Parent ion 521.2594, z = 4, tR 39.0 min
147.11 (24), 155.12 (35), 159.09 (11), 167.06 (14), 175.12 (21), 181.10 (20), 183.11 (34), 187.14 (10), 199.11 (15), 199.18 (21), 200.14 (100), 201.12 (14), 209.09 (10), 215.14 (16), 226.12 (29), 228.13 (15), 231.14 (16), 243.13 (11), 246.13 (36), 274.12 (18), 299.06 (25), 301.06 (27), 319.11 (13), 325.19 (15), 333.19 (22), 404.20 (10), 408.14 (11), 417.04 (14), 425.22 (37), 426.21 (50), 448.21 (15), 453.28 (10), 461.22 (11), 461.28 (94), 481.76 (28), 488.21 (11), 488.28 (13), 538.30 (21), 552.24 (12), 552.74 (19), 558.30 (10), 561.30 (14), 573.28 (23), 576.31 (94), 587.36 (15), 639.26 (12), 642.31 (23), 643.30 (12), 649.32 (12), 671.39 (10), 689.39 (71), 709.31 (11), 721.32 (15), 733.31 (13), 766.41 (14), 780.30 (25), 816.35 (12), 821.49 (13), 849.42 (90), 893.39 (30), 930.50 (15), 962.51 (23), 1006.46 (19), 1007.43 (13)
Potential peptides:
1. NLN(deam)EKDYELLC(cam)LDGTRK | probable
2. N(deam)LNEKDYELLC(cam)LDGTRK | unlikely
Positional isomers that this scan does not fully resolve.
Theoretical neutral mass: 2081.0099 Da
Neutral mass: 2081.008 Da
Residues whose order the peaks leave open: N1-L2, N3-E8, G14-R16
Annotation (top candidate): 147.11 y1, 200.14 a2, 215.14 int. EL-CO, 228.13 b2, 231.14 y4(2+), 243.13 int. EL, 246.13 int. LC(cam)-CO, 274.12 int. LC(cam), 408.14 int. DYE, 425.22 y7(2+), 461.28 y4, 481.76 y8(2+), 538.30 y9(2+), 558.30 y5-H2O, 576.31 y5, 671.39 y6-H2O, 689.39 y6, 849.42 y7, 962.51 y8, 1007.43 b8

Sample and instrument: The sample was taken from Homo sapiens. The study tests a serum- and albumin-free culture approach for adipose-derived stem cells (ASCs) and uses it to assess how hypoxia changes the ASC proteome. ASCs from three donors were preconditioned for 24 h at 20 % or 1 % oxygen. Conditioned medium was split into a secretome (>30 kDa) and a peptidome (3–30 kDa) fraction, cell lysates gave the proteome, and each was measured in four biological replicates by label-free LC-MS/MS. The sample: strain: primary adipose-derived stem cells; medium: StemPro E8 serum- and albumin-free medium; time: 24 h preconditioning; method: nanoUPLC C18 reversed phase, Q Exactive Plus, positive mode, label-free. The proteins underwent trypsin digestion. The fragmentation method was HCD.